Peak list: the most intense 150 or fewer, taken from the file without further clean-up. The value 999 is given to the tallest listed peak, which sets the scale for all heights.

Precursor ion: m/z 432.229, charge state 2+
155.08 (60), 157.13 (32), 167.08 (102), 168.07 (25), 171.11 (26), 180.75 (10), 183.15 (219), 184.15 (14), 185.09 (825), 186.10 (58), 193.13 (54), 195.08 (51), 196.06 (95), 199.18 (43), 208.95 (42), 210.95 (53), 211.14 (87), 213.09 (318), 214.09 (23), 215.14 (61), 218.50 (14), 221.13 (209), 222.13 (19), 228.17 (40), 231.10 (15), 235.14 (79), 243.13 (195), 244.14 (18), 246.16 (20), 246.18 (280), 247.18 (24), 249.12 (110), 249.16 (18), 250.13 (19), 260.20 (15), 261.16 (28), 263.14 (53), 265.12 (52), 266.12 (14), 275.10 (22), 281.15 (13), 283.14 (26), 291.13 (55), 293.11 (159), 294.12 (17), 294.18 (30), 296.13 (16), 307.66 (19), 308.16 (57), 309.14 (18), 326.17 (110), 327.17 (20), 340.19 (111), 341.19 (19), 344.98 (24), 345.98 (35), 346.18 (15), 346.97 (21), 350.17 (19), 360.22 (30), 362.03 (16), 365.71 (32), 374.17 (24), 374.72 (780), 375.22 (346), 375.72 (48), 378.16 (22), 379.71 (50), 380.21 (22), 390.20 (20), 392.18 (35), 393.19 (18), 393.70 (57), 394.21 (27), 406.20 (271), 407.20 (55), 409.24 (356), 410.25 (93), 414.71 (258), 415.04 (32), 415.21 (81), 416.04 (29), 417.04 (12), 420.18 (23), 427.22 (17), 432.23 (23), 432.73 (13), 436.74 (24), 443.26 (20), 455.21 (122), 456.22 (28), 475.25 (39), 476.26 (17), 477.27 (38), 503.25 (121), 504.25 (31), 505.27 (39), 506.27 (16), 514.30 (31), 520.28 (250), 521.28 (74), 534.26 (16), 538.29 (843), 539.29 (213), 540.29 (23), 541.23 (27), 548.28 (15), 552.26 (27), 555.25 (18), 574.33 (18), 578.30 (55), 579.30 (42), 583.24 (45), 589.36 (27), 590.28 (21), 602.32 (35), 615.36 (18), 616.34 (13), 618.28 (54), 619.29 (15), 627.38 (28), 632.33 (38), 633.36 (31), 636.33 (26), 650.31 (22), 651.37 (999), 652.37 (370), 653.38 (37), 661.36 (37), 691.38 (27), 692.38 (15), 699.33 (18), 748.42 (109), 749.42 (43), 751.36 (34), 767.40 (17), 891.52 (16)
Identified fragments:
  246.18 y2 +VK
  409.24 y3 +Y
  538.29 y4 +E
  651.37 y5 +L
  748.42 y6 +P
  374.72 y6(2+)
  213.09 b2 +DP
  326.17 b3 +L
  455.21 b4 +E
  618.28 b5 +Y
  228.17 y2-H2O
  520.28 y4-H2O
  633.36 y5-H2O
  365.71 y6-H2O(2+)
  195.08 b2-H2O
  308.16 b3-H2O
  699.33 b6-H2O
  185.09 a2
  427.22 a4
  590.28 a5
  432.23 prec(2+)
  183.15 int(PL-CO)
  211.14 int(PL)
  215.14 int(LE-CO)
  235.14 int(YV-CO)
  243.13 int(LE)
  263.14 int(YV)
  265.12 int(EY-CO)
  275.10 int(EY-H2O)
  293.11 int(EY)
  340.19 int(PLE)
  374.17 int(EYV-H2O)
  392.18 int(EYV)
  406.20 int(LEY)
  503.25 int(PLEY)
  505.27 int(LEYV)
  602.32 int(PLEYV)
  184.15 int(PL-CO) iso1
  186.10 a2 iso1
  214.09 b2 iso1
  244.14 int(LE) iso1
  247.18 y2 iso1
  266.12 int(EY-CO) iso1
  294.12 int(EY) iso1
  327.17 b3 iso1
  341.19 int(PLE) iso1
  375.22 y6(2+) iso1
  375.72 y6(2+) iso2
  393.19 int(EYV) iso1
  407.20 int(LEY) iso1
  410.25 y3 iso1
  432.73 prec(2+) iso1
  456.22 b4 iso1
  504.25 int(PLEY) iso1
  506.27 int(LEYV) iso1
  521.28 y4-H2O iso1
  539.29 y4 iso1
  540.29 y4 iso2
  652.37 y5 iso1
  653.38 y5 iso2
  749.42 y6 iso1
Candidate peptides:
* DPLEYVK: confident
Mods: none; Protein: Flavocytochrome C sulfide dehydrogenase (dhsU, O66598); Organism: Aquifex aeolicus; Precursor neutral mass: 862.443 Da

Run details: Derived from Aquifex aeolicus. Sample conditions: strain: VF5; material: cells; medium: SME mineral medium with thiosulfate under H2/CO2; time: late exponential phase; extract: total protein extract (5% SDS), S-Trap digestion. The sample was digested using trypsin. Run on Q Exactive, fragmented with HCD.